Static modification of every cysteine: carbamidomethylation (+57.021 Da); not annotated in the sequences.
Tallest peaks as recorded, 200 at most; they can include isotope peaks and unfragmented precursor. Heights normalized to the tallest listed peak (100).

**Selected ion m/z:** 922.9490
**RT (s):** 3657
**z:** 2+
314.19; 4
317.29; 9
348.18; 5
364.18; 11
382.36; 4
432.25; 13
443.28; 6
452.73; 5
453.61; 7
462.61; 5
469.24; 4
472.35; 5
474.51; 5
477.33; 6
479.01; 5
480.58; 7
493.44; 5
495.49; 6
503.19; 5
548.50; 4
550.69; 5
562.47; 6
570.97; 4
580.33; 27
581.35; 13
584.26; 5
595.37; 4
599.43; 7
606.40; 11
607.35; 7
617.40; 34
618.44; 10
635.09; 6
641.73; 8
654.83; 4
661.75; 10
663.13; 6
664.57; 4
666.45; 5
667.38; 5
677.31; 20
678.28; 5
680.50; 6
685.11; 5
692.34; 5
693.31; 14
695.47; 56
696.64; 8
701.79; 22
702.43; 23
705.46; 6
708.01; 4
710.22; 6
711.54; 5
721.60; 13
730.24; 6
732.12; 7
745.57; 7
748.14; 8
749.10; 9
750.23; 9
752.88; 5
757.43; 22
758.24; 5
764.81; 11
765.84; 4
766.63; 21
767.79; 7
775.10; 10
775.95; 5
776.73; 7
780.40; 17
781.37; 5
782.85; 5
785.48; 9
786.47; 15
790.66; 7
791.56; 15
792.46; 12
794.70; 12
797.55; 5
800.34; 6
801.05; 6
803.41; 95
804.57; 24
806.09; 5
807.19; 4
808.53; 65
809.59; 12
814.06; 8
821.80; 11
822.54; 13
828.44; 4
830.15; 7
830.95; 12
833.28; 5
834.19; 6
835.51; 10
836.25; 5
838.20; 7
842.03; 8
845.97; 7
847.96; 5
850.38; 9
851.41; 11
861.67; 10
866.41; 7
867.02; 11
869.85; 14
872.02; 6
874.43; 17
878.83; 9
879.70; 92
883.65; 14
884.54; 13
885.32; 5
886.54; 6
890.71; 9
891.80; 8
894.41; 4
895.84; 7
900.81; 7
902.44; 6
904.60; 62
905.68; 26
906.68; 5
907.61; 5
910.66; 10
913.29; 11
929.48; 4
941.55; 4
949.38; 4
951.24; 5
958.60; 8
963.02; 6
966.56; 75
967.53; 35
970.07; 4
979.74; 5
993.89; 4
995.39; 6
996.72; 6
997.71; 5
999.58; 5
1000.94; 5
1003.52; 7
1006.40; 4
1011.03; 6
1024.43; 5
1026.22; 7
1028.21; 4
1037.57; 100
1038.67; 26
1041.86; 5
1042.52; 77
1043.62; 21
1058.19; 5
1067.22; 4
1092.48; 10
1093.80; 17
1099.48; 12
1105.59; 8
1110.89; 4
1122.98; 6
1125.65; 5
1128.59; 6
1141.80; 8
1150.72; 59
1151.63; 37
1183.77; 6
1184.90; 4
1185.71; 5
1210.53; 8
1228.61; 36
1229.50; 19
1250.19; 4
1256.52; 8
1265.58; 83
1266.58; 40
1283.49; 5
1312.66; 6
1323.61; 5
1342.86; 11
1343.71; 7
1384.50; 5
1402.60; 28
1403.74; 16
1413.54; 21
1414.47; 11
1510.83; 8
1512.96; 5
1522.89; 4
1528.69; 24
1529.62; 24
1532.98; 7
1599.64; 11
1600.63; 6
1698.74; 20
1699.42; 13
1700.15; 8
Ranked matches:
1. LAEEHDLAYWNADAVK	99%
Mods: none
Error: +5.1 ppm
Precursor neutral mass: 1843.883 Da
Stretches of unproven order: L1-A2, N11-A12
Fragment annotation: b3 314.19, y3 317.29, y4 432.25, b4 443.28, b5 580.33, b5+i 581.35, y6 617.40, y6+i 618.44, b6-18 677.31, b6-18+i 678.28, b6 695.47, b6+i 696.64, y13^2 766.63, a7 780.40, y7-18 785.48, y7-17 786.47, y7 803.41, y7+i 804.57, b7 808.53, b7+i 809.59, y14^2 830.95, y8 966.56, y8+i 967.53, y9 1037.57, y9+i 1038.67, b9 1042.52, b9+i 1043.62, y10 1150.72, y10+i 1151.63, b10-18 1210.53, b10 1228.61, b10+i 1229.50, y11 1265.58, y11+i 1266.58, y12 1402.60, y12+i 1403.74, b13 1528.69, b13+i 1529.62, b14 1599.64, b14+i 1600.63, b15 1698.74

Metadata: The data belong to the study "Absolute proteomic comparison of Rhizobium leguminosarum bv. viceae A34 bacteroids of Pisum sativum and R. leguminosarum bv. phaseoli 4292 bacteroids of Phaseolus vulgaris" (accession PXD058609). Experimental condition: material: root nodule bacteroids. Digestion enzyme: trypsin. Instrument: LTQ Orbitrap; fragmentation: CID. Low-resolution MS/MS; allow 0.5 m/z on fragment masses.